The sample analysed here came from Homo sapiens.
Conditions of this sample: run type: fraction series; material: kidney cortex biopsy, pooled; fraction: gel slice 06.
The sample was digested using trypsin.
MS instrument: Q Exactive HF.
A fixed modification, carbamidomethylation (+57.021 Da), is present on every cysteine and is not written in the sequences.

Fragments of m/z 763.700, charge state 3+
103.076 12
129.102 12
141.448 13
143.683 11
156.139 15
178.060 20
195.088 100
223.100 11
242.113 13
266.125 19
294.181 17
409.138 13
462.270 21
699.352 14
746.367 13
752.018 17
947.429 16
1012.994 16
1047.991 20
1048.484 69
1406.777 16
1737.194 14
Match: GHAGTTDNEKRSESQGTAPAFK
Assignment confidence: tentative, 60%
Measured neutral mass: 2288.078 Da
Assignments:
- y1-H2O, 129.102
- b2, 195.088
- b3, 266.125
- y2, 294.181
- y4, 462.270